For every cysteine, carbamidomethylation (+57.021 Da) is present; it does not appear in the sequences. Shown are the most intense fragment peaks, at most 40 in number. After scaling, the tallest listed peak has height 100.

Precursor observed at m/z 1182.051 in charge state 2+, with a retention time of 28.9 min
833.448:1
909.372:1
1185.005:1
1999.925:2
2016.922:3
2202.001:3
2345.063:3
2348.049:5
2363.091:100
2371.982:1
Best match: SGTTPLYLSSAVNYDTNANSCK
Match confidence: uncertain, 60%
Could also be: anything else (uncertain, 40%)
Neutral mass: 2362.087 Da
Annotated peaks:
833.448:1 (b8+)
909.372:1 (y8+)
1185.005:1 (?)
1999.925:2 (y18-NH3+)
2016.922:3 (y18+)
2202.001:3 (y20-NH3+)
2345.063:3 (?)
2348.049:5 (?)
2363.091:100 (p+)
2371.982:1 (?)

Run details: The biological material was derived from Phytophthora nicotianae. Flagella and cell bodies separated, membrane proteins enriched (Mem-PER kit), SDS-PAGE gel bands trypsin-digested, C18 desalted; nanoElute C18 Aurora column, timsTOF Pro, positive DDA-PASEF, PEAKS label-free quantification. The sample: material: zoospore cell body membrane fraction; time: zoospore stage; medium: V8 liquid medium, then 2% water agar for 7 days, zoospores released in water; extract: membrane-enriched (Mem-PER), SDS-PAGE gel band in-gel tryptic digest. Digested with trypsin. The mass spectrometer was timsTOF Pro.